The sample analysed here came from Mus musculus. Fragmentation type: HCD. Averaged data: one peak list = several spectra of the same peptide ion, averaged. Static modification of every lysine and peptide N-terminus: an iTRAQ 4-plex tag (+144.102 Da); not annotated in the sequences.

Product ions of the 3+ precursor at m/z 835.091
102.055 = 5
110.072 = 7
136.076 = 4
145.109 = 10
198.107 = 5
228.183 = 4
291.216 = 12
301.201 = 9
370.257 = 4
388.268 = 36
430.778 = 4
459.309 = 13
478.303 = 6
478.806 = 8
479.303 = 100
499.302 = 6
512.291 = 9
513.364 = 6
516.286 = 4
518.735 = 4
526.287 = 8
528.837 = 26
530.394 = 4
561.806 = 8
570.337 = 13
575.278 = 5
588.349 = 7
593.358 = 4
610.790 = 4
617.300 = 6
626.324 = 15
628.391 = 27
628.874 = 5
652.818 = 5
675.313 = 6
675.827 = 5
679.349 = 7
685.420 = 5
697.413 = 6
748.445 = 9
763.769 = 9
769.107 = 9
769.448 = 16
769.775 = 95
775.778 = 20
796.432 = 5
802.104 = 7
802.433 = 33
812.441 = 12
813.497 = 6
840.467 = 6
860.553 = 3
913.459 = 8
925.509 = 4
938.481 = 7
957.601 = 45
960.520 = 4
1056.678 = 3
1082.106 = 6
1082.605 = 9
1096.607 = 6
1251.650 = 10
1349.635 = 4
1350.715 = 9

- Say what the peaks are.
  291.216 is y1+; 388.268 is y2+; 459.309 is y3+; 588.349 is y4+; 860.553 is y5+; 430.778 is y5++; 957.601 is y6+; 479.303 is y6++; 1056.678 is y7+; 528.837 is y7++; 593.358 is y8++; 628.874 is y9++; 685.420 is y10++; 513.364 is b3+; 628.391 is b4+; 370.257 is y2-H2O+; 570.337 is y4-H2O+; 748.445 is y12-H3PO4++; 697.413 is b5-H3PO4+; 812.441 is b6-H3PO4+; 518.735 is b8-H3PO4++; 575.278 is b9-H3PO4++; 610.790 is b10-H3PO4++; 1349.635 is b11-H3PO4+; 675.313 is b11-H3PO4++; 802.433 is precursor-H3PO4+++; 499.302 is internal PKE; 102.055 is immonium E; 145.109 is intact tag

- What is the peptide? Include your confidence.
  #1 RLVDS(ph)DGS(ph)LAEVPKEAPK (confidence 99%)

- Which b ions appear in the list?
  b3 and b4.

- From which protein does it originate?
  Metalloreductase STEAP3 (Steap3, Q8CI59), residues 13 to 30.